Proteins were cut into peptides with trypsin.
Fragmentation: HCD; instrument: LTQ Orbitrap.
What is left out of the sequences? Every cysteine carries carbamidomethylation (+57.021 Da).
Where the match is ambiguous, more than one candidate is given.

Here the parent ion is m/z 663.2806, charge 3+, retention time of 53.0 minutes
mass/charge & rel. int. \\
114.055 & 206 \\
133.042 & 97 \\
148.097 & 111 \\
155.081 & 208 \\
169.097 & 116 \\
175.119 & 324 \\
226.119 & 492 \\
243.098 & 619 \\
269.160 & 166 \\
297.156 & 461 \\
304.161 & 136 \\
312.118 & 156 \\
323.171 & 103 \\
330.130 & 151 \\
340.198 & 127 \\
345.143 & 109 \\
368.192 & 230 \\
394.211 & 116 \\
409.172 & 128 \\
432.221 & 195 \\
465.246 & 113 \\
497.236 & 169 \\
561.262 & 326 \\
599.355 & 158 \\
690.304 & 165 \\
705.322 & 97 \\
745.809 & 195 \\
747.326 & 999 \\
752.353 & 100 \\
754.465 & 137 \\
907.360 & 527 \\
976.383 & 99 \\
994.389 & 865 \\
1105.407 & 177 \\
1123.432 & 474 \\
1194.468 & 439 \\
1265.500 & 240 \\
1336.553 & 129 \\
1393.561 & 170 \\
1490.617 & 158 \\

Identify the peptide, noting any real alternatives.
(ac)-AESPAPGAAAESCGEEQER, probability 99%

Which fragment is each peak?
y6 747.326
y8 994.389
b2 243.098
y7 907.360
int. APG 226.119
y9 1123.432
int. APGA 297.156
y10 1194.468
y4 561.262
y1 175.119
y11 1265.500
int. PGAAA 368.192
int. PG 155.081
b1 114.055
y3 432.221
y14++ 745.809
y13 1393.561
int. PGAAAE 497.236
y5 690.304
y14 1490.617
b3-H2O 312.118
b3 330.130
y2 304.161
y12 1336.553
b4-H2O 409.172
int. PA 169.097
int. PAPGA 394.211
int. PAPGAA 465.246
int. PAPG 323.171
y8-H2O 976.383
imm(C(cam)) 133.042
b8-H2O 705.322